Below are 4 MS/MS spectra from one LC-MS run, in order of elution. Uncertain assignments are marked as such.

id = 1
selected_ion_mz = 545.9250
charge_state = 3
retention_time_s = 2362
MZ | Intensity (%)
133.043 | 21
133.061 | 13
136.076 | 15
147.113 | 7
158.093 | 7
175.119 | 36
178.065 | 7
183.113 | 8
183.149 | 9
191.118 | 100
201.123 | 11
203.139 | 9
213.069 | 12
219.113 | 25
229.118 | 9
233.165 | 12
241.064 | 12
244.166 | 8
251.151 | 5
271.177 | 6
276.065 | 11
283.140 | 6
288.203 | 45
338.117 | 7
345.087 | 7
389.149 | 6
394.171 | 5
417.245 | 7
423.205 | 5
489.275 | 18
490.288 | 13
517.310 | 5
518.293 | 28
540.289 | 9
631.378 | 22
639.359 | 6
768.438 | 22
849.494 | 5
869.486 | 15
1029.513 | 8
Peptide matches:
1. AFLDC[Carbamidomethyl]C[Carbamidomethyl]THITQ[Deamidated]LR - very high, 99%
Formula: C69H110N20O22S2
Calculated mass: 1634.7545 Da
Mass error: -0.8 ppm
Backbone bonds with an ion: 9 of 12
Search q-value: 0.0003
Source protein: Complement C3 (C3, A0A9L0RG95)
Location: 796-808
Interpreted peaks: 191.12 [a2], 288.20 [y2], 175.12 [y1], 518.29 [y4], 219.11 [b2], 631.38 [y5], 768.44 [y6], 133.04 [immonium C(cam)], 869.49 [y7], 201.12 [int(LD-CO)], 276.07 [int(DC[Carbamidomethyl])], 229.12 [int(LD)], 1029.51 [y8], 417.25 [y3], 158.09 [y1-NH3], 389.15 [int(LDC[Carbamidomethyl])], 271.18 [y2-NH3], 251.15 [int(HI)]

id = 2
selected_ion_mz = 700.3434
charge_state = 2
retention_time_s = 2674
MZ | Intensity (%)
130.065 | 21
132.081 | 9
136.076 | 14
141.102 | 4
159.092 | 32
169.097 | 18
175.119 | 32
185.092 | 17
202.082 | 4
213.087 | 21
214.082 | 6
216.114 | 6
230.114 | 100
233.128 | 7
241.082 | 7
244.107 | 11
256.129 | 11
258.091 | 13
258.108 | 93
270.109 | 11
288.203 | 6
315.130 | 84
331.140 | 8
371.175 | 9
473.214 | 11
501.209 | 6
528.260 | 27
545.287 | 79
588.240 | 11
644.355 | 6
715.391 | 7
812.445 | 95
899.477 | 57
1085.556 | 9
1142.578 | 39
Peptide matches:
1. [Carbamidomethyl]-AEGWSPAVPC[Carbamidomethyl]LR - moderate, 65%
2. AE[Carbamidomethyl]GWSPAVPC[Carbamidomethyl]LR - very low, 5%
Positional isomers that this scan does not fully resolve.
Interpreted peaks for the leading candidate: 230.11 [a2], 812.45 [y7], 258.11 [b2], 315.13 [b3], 545.29 [y4], 899.48 [y8], 1142.58 [y10], 175.12 [y1], 159.09 [immonium W], 528.26 [y4-NH3], 169.10 [int(PA)], 185.09 [int(SP)], 258.09 [int(PC[Carbamidomethyl])], 244.11 [int(GW)], 473.21 [a4], 588.24 [b5], 256.13 [int(SPA)], 1085.56 [y9], 371.18 [int(PC[Carbamidomethyl]L)], 331.14 [int(GWS)], 715.39 [y6], 644.36 [y5], 288.20 [y2], 501.21 [b4], 216.11 [int(GW-CO)], 141.10 [int(PA-CO)]

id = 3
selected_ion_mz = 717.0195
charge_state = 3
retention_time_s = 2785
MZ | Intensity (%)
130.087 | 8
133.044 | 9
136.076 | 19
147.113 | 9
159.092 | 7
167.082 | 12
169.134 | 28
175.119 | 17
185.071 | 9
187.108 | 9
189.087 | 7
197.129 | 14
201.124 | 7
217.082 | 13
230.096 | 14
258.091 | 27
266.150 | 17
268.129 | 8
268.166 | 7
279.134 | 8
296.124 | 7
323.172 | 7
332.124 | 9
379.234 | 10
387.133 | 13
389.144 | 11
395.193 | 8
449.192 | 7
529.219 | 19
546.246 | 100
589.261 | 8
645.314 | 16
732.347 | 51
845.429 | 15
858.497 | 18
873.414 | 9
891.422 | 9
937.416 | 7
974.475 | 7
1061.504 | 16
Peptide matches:
1. QGYGLSPSTPVSELSVPC[Carbamidomethyl]NR at M+1 - high, 90%
Formula: C91H146N26O32S
Calculated mass: 2147.0317 Da
Backbone bonds with an ion: 9 of 19
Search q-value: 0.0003
Source protein: Coagulation factor XIII B chain (F13B, A0A9L0S2P1)
Location: 543-562
Interpreted peaks: 546.25 [y4], 732.35 [y6], 169.13 [int(PV-CO)], 258.09 [int(PC[Carbamidomethyl])], 529.22 [y4-NH3], 136.08 [immonium Y], 175.12 [y1], 1061.50 [y9], 645.31 [y5], 845.43 [y7], 197.13 [int(PV)], 230.10 [int(PC[Carbamidomethyl]-CO)], 217.08 [int(SE)], 389.14 [b4-NH3], 133.04 [immonium C(cam)], 891.42 [b9], 873.41 [b9-H2O], 187.11 [int(VS)], 332.12 [b3-NH3], 589.26 [b6-NH3], 201.12 [int(LS)], 974.48 [y8], 449.19 [y3], 189.09 [int(ST)]

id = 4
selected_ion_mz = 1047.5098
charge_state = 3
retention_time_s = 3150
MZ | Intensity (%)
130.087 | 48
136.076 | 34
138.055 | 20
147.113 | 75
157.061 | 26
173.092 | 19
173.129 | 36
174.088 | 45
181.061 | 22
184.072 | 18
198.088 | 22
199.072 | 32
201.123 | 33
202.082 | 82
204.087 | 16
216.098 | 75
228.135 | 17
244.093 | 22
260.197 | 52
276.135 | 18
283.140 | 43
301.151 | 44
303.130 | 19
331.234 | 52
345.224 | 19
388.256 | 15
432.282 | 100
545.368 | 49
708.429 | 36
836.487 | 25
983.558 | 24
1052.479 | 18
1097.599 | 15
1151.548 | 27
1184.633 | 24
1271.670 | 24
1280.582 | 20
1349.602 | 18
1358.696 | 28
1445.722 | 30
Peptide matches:
1. NSVNELSH[Carbamidomethyl]NVESISQSSSSNFQYITALK - low, 60%
2. NSVNE[Carbamidomethyl]LSHNVESISQSSSSNFQYITALK - very low, 15%
Positional isomers that this scan does not fully resolve.
Interpreted peaks for the leading candidate: 432.28 [y4], 202.08 [b2], 216.10 [int(SQ)], 147.11 [y1], 260.20 [y2], 331.23 [y3], 545.37 [y5], 130.09 [y1-NH3], 174.09 [a2], 301.15 [b3], 283.14 [b3-H2O], 708.43 [y6], 173.13 [int(LS-CO)], 136.08 [immonium Y], 201.12 [int(LS)], 1445.72 [y13], 1358.70 [y12], 1151.55 [b10], 836.49 [y7], 1184.63 [y10], 1271.67 [y11], 983.56 [y8], 198.09 [int(SQ-H2O)], 244.09 [int(NE)], 1280.58 [b11], 173.09 [int(TA)], 303.13 [int(SQS)], 1349.60 [b12-H2O], 184.07 [b2-H2O], 276.14 [int(FQ)], 1052.48 [b9], 1097.60 [y9]

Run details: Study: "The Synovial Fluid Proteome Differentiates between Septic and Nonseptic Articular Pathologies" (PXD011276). Taxon: Equus caballus. Recorded for this sample: material: synovial fluid; health: osteoarthritis; extract: ProteoMiner low-abundance protein enrichment, on-bead tryptic digest. Digestion enzyme: trypsin. Which instrument? Q Exactive.